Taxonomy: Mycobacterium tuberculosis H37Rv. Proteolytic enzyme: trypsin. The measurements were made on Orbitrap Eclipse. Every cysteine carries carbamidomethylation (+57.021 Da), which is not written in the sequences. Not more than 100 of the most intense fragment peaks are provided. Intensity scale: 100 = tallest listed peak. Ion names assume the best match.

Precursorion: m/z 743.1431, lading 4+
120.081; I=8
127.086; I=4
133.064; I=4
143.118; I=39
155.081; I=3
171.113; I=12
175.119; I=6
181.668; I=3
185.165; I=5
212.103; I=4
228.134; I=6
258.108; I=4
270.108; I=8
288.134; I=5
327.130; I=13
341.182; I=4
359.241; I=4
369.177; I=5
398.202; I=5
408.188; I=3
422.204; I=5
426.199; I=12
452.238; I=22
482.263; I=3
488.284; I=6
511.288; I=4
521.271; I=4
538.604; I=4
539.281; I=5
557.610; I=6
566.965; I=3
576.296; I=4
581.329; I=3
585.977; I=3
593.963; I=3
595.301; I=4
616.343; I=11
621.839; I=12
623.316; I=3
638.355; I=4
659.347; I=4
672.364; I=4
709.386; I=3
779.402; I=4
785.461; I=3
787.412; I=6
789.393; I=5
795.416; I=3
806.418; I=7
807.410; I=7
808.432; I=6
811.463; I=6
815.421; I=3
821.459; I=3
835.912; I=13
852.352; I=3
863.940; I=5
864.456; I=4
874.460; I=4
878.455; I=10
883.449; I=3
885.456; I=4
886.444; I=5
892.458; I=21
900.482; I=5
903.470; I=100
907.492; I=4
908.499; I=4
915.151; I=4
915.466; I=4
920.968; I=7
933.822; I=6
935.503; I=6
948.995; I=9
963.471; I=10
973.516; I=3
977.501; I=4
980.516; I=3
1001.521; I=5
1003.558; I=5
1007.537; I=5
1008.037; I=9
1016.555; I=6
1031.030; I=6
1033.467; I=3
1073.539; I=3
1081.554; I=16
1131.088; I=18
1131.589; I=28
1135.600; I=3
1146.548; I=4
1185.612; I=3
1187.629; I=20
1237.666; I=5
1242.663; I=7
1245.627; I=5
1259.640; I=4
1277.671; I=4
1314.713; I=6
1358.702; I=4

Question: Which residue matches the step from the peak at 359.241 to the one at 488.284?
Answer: Observed 129.043, residue mass 129.043, matched to glutamate (E).

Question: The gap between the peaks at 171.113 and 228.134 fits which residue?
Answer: Observed difference: 57.021. Matching residue: glycine (G). Residue mass: 57.021.

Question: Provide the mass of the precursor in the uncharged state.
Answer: In daltons, 2968.543, from (m/z − 1.00728) × 4.

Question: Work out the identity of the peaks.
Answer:
175.119 → y1 +R
359.241 → y3 +LA
488.284 → y4 +E
616.343 → y5 +Q
806.418 → y6 +W[Trp->Kynurenin]
903.470 → y7 +P
452.238 → y7^2
1016.555 → y8 +I
1314.713 → y11 +ANL
980.516 → y16^2
1031.030 → y17^2 +T
1081.554 → y18^2 +T
1131.088 → y19^2 +V
1187.629 → y20^2 +I
933.822 → y25^3
171.113 → b2 +AV
228.134 → b3 +G
709.386 → b8
863.940 → b17^2
576.296 → b17^3
920.968 → b18^2 +N
977.501 → b19^2 +L
789.393 → y6-17
885.456 → y7-18
886.444 → y7-17
143.118 → a2
127.086 → int. GP-28
155.081 → int. GP
212.103 → int. GPG
258.108 → int. QE
270.108 → int. PGD
288.134 → int. PW[Trp->Kynurenin]
327.130 → int. GPGD
369.177 → int. PGDV
482.263 → int. PGDVI
581.329 → int. PGDVIV
1131.589 → y19^2 M+1

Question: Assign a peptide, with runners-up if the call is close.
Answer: AVGPGDVIVTTELEHHANLIPW[Trp->Kynurenin]QELAR - probable, 90%

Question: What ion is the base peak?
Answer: The identity of the m/z 903.470 peak is y7: the last 7 residues (PWQELAR), charge 1+.